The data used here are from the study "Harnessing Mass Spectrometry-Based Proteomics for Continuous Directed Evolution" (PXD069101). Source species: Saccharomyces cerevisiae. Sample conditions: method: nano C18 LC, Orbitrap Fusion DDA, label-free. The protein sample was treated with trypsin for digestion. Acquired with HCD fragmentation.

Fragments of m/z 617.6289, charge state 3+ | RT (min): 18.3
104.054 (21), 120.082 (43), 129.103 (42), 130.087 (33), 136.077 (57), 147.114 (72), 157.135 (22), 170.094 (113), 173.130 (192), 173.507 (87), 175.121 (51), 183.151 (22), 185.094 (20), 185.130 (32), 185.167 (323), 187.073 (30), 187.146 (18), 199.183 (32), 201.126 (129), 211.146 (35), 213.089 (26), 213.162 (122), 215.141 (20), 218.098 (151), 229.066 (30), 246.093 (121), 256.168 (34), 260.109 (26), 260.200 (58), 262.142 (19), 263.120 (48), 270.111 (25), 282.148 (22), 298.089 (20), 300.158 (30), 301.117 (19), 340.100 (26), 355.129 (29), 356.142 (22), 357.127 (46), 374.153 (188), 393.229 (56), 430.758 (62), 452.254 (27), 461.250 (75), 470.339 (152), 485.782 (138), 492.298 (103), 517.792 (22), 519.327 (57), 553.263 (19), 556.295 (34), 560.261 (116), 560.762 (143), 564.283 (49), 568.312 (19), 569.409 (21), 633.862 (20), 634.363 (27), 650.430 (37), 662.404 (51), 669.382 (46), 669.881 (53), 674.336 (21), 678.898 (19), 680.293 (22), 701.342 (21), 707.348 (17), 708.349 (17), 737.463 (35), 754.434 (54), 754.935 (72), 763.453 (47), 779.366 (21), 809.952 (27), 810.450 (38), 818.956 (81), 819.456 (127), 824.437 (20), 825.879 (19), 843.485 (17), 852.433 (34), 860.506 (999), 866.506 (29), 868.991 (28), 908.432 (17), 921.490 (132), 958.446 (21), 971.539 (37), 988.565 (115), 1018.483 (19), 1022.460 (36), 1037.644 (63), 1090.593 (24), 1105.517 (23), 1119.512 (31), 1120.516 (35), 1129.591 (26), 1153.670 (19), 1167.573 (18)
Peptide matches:
* SLEDSTLFEQHPEYR | moderate, 80%
* other | very low, 20%
Measured neutral mass: 1849.865 Da
What each peak is: y1 at 175.121, y4 at 564.283, y5 at 701.342, y7 at 958.446, y8 at 1105.517, y8++ at 553.263, y13++ at 825.879, b2 at 201.126, a2 at 173.130, F immonium at 120.082, Y immonium at 136.077